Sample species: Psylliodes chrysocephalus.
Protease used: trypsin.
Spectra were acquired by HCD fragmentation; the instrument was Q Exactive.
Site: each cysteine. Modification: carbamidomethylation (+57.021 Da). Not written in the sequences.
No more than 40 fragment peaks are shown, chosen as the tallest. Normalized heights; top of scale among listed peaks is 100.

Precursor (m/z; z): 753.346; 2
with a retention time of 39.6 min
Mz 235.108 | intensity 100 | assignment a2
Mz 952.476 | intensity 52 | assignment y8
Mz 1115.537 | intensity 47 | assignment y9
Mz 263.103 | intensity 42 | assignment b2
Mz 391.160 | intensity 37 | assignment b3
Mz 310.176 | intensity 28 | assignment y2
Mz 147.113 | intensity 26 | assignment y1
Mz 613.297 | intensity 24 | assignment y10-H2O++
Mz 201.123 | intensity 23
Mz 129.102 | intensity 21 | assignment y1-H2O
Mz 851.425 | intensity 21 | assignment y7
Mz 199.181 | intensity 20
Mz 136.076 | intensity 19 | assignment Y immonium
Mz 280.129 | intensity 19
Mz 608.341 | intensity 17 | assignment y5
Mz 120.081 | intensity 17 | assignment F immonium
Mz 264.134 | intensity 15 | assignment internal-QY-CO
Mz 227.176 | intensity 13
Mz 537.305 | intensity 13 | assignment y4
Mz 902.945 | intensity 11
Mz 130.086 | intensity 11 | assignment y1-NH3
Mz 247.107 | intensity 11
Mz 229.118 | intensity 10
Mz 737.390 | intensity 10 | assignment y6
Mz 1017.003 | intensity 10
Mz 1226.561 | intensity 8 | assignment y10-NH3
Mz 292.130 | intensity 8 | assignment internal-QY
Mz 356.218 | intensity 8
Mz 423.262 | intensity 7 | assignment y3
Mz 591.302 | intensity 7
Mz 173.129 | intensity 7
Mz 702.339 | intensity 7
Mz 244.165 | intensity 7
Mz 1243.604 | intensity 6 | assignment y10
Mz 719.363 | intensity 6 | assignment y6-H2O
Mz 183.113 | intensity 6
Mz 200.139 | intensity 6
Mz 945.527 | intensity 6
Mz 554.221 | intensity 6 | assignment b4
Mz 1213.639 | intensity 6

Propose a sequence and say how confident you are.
{"DFQYTNEANIYK": "99%"}

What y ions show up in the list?
y1, y2, y3, y4, y5, y6, y7, y8, y9 and y10.

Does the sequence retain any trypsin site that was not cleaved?
The peptide contains none.